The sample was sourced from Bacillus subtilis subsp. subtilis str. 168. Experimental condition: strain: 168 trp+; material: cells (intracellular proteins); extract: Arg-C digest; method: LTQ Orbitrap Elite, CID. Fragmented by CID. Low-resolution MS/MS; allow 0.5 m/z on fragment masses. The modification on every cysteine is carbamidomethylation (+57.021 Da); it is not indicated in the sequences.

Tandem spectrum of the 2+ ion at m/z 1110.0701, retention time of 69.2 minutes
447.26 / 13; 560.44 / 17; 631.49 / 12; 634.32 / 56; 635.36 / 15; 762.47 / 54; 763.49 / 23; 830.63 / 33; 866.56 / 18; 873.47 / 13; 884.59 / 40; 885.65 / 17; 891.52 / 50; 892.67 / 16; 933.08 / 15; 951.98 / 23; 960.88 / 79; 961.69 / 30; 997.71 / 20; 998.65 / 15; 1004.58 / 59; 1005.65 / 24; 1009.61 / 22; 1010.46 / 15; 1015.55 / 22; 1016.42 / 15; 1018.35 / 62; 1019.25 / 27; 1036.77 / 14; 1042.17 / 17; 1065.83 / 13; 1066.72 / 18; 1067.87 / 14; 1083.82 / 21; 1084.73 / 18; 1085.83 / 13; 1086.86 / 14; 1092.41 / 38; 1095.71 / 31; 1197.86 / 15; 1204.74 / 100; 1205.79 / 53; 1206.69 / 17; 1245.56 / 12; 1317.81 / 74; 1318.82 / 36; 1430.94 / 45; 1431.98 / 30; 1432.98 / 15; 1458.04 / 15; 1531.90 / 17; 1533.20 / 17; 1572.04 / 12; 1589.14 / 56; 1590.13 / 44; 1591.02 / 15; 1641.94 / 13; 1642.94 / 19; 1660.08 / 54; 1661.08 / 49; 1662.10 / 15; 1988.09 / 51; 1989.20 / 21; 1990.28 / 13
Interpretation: SPDFIAGTLLSLLEKGTEN[Deamidated]GR
Confidence in the match: very strong, 98%
Runners-up: none close
Molecular formula: C97H159N25O34
Source protein: Benzil reductase ((S)-benzoin forming) (yueD, O32099)
Residues: 215-235
Protein's organism: Bacillus subtilis
Observed mass: 2218.126 Da
Order not shown by the fragments: S11-L12, G16-N19, G20-R21
Matched peaks:
447.26 / 13 (b4); 560.44 / 17 (b5); 631.49 / 12 (b6); 634.32 / 56 (y6); 635.36 / 15 (y6 iso1); 762.47 / 54 (y7); 763.49 / 23 (y7 iso1); 830.63 / 33 (y16++); 866.56 / 18 (unknown); 873.47 / 13 (y8-H2O); 884.59 / 40 (b9-H2O); 885.65 / 17 (b9-H2O iso1); 891.52 / 50 (y8); 892.67 / 16 (y8 iso1); 933.08 / 15 (unknown); 951.98 / 23 (unknown); 960.88 / 79 (y18++); 961.69 / 30 (unknown); 997.71 / 20 (b10-H2O); 998.65 / 15 (b10-H2O iso1); 1004.58 / 59 (y9); 1005.65 / 24 (y9 iso1); 1009.61 / 22 (unknown); 1010.46 / 15 (unknown); 1015.55 / 22 (b10); 1016.42 / 15 (b10 iso1); 1018.35 / 62 (y19++); 1019.25 / 27 (unknown); 1036.77 / 14 (unknown); 1042.17 / 17 (unknown); 1065.83 / 13 (unknown); 1066.72 / 18 (y20++); 1067.87 / 14 (unknown); 1083.82 / 21 (unknown); 1084.73 / 18 (unknown); 1085.83 / 13 (unknown); 1086.86 / 14 (unknown); 1092.41 / 38 (unknown); 1095.71 / 31 (unknown); 1197.86 / 15 (unknown); 1204.74 / 100 (y11); 1205.79 / 53 (y11 iso1); 1206.69 / 17 (unknown); 1245.56 / 12 (unknown); 1317.81 / 74 (y12); 1318.82 / 36 (y12 iso1); 1430.94 / 45 (y13); 1431.98 / 30 (y13 iso1); 1432.98 / 15 (unknown); 1458.04 / 15 (unknown); 1531.90 / 17 (y14); 1533.20 / 17 (unknown); 1572.04 / 12 (unknown); 1589.14 / 56 (y15); 1590.13 / 44 (y15 iso1); 1591.02 / 15 (unknown); 1641.94 / 13 (y16-H2O); 1642.94 / 19 (b16 or y16-NH3); 1660.08 / 54 (y16); 1661.08 / 49 (y16 iso1); 1662.10 / 15 (unknown); 1988.09 / 51 (b19); 1989.20 / 21 (b19 iso1); 1990.28 / 13 (unknown)